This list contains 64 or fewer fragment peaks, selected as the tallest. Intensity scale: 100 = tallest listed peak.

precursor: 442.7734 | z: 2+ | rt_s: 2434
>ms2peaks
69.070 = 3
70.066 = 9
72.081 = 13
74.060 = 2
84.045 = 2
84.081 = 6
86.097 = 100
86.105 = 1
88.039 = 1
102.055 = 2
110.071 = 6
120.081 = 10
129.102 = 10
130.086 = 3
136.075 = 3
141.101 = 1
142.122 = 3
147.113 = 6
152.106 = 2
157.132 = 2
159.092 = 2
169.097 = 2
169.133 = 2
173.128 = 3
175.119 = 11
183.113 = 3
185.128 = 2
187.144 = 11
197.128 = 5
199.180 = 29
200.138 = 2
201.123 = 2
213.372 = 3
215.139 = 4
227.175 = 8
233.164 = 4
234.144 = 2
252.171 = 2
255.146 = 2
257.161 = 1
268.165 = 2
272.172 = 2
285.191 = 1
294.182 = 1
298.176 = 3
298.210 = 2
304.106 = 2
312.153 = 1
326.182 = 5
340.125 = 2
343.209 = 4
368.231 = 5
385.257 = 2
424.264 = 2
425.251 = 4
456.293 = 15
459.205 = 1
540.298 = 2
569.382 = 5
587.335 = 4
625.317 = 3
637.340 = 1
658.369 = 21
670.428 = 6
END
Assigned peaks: 70.07 [imm(P)] | 86.10 [imm(L/I)] | 141.10 [int(PA-28)] | 157.13 [int(IA-28)] | 169.10 [int(PA)] | 175.12 [y1] | 185.13 [int(IA)] | 199.18 [a2] | 227.18 [b2] | 298.21 [b3] | 326.18 [y3-17] | 343.21 [y3] | 456.29 [y4] | 587.34 [y5] | 658.37 [y6]
Best match: IIAMIPAR
Reliability: secure
Mods: none | Elemental formula: C40H73N11O9S | Monoisotopic mass: 883.5313 Da | Share of listed intensity explained: 56% | Bond coverage: 5 of 7 | Protein: 3-deoxy-manno-octulosonate cytidylyltransferase (kdsB, A0A223V7R4) | Neutral mass: 883.532 Da | Order not shown by the fragments: P6-A7

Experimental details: Sample source (organism): Maribacter sp. MAR_2009_72. Sample conditions: strain: MAR_2009_72 (DSM 29384); material: cells; medium: HaHa_100V with 0.3 g/L casamino acids; treatment: galactose; dose: 2 g/L; time: harvest at OD600 0.25. Digestion: trypsin. Acquisition: HCD on Q Exactive HF.